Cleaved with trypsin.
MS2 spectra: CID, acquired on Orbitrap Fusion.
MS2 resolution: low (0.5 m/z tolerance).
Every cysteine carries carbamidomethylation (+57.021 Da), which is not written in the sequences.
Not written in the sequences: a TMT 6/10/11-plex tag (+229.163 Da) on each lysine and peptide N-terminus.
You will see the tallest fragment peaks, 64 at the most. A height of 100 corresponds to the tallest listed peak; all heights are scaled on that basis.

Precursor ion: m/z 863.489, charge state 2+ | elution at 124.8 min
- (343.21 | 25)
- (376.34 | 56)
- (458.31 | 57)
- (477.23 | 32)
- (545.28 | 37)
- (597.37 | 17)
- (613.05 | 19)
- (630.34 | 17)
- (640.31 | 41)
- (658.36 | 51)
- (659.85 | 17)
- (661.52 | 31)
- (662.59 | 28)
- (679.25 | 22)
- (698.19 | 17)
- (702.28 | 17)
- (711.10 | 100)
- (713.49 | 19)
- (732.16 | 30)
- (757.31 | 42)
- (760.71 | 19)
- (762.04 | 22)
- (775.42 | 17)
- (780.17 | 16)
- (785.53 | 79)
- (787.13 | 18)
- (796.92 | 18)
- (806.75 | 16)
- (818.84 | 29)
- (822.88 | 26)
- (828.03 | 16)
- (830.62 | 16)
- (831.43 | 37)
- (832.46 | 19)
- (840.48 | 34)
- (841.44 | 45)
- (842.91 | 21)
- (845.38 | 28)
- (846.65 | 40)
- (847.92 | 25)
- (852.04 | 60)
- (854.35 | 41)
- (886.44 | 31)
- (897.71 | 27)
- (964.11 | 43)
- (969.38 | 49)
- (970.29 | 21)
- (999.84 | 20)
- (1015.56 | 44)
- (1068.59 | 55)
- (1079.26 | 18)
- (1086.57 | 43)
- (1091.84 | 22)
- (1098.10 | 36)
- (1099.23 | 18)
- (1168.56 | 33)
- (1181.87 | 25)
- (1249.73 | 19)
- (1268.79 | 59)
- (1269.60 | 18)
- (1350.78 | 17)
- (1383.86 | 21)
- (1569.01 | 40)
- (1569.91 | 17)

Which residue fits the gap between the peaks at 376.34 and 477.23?
Measured gap 100.89 versus residue mass 101.05: a match to threonine (T).

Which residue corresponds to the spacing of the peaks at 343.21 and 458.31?
Delta = 115.10; match: aspartate (D) (residue mass 115.03).

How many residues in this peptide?
Length: 11 residues.

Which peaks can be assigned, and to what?
m/z 376.34: y1 +K
m/z 477.23: y2 +T
m/z 640.31: y3 +Y
m/z 840.48: y5 +EA
m/z 969.38: y6 +E
m/z 1068.59: y7 +V
m/z 1268.79: y9 +SL
m/z 343.21: b1 +L
m/z 458.31: b2 +D
m/z 545.28: b3 +S
m/z 658.36: b4 +L
m/z 757.31: b5 +V
m/z 886.44: b6 +E
m/z 1015.56: b7 +E
m/z 1086.57: b8 +A
m/z 1249.73: b9 +Y
m/z 1350.78: b10 +T
m/z 630.34: a4
m/z 854.35: prec-H2O^2
m/z 970.29: y6+i
m/z 1269.60: y9+i

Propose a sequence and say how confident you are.
  LDSLVEEAYTK (confidence 99%)

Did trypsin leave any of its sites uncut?
None.